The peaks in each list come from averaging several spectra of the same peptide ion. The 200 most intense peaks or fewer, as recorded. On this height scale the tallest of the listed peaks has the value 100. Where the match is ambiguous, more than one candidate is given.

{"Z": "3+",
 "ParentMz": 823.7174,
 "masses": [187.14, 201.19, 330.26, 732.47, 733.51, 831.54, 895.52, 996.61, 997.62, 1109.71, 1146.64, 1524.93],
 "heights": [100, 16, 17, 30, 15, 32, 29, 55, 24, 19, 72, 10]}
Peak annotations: a2 187.14; b3 330.26; y7 732.47; y7 iso1 733.51; y8 895.52; y9 996.61; y9 iso1 997.62; y10 1109.71; y14 1524.93
Best candidate: DVDDAENADSTLNITYGISGDRK - 90%
Molecular formula: C101H161N29O43
Matched intensity: 72%
Bonds covered: 6 of 22

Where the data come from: Sample: Zea mays. Ions fragmented via HCD. Fragment masses are of low resolution, good to about 0.5 m/z.